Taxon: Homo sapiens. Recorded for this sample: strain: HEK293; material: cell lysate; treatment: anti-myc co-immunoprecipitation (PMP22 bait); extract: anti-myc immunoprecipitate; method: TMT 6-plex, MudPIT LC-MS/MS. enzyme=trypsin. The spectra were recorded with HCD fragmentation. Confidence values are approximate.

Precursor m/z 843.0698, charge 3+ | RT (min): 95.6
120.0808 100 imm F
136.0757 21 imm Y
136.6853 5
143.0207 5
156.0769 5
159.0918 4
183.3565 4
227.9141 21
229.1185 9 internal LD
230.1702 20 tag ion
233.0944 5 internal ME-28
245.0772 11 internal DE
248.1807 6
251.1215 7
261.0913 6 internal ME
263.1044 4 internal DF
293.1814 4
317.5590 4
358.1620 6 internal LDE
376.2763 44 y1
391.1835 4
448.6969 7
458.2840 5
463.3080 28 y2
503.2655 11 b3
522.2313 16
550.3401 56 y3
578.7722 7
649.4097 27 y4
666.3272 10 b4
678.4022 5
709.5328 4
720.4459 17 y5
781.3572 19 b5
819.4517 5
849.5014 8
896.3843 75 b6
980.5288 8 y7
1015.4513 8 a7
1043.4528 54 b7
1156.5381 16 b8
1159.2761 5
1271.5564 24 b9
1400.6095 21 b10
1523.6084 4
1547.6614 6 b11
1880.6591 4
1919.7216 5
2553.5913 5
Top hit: (tmt)-GSEYDDFLDEFMEAVSSK(tmt)
Posterior probability: 0.99
Could also be: none close
Modifications: a TMT 6/10/11-plex tag on the N-terminus and a TMT 6/10/11-plex tag on K18
Molecular formula: C106[13C]8H169N21[15N]2O39S
Monoisotopic mass: 2526.1878 Da
Precursor mass error: -0.1 ppm
Explained intensity: 80%
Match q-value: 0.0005
Source protein: NADP-dependent malic enzyme (ME1, P48163)
Location: 218-235
Measured neutral mass: 2526.188 Da
Order taken from the database: G1-E3, M12-E13